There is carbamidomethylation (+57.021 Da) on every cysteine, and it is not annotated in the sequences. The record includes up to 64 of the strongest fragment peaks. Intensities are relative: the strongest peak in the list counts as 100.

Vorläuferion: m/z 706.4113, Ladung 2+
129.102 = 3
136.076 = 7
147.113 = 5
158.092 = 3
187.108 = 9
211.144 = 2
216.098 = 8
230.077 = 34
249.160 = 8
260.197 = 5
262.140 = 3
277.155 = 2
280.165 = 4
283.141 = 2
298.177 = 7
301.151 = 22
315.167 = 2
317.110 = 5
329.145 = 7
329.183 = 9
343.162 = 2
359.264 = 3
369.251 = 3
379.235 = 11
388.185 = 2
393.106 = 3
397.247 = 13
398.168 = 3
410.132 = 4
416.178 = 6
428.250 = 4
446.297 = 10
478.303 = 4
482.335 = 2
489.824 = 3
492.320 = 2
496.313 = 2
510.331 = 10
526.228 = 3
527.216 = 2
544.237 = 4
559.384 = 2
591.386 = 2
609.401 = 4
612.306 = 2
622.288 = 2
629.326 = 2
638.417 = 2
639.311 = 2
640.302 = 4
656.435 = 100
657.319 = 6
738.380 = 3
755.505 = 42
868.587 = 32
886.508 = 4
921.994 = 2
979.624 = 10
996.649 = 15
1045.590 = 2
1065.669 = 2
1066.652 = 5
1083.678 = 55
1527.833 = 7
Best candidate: GGDVSQLVPLSVIK
Conf.: 0.99
Chemical formula: C63H110N16O20
Share of listed intensity explained: 84%
Backbone bonds with an ion: 11 of 13
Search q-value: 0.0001
From protein: Cap-specific mRNA (nucleoside-2'-O-)-methyltransferase 1 (LOC113498702, A0A7E5W1W8)
Position in protein: 545-558
Protein's organism: Trichoplusia ni
Measured neutral mass: 1410.808 Da
What each peak is: y1 147.113 | y2 260.197 | y3 359.264 | y4 446.297 | y5 559.384 | y6 656.435 | y7 755.505 | y8 868.587 | y9 996.649 | y10 1083.678 | b3 230.077 | b4 329.145 | b5 416.178 | b6 544.237 | b7 657.319 | y1-H2O 129.102 | y7-H2O²⁺ 369.251 | y9-NH3 979.624 | y9-H2O²⁺ 489.824 | y10-H2O 1065.669 | y10-NH3 1066.652 | b5-H2O 398.168 | b6-H2O 526.228 | b6-NH3 527.216 | b7-H2O 639.311 | b8-H2O 738.380 | a4 301.151 | a5 388.185 | a7 629.326 | internal VS 187.108 | internal PL 211.144 | internal SQ 216.098 | internal PLS-H2O 280.165 | internal PLS 298.177 | internal VSQ 315.167 | internal SQL 329.183 | internal VPLS 397.247 | internal VSQL 428.250 | internal PLSVI 510.331

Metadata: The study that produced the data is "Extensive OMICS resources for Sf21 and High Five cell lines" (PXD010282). The study covers Spodoptera frugiperda and Trichoplusia ni. Recorded for this sample: strain: High Five; material: cells; extract: tryptic peptides, high pH reversed-phase prefractionated; method: MaxQuant Andromeda peak list, HCD FTMS. Protein cleavage by trypsin. Multiply charged fragments may be listed at their singly charged m/z, since the data were charge-deconvoluted.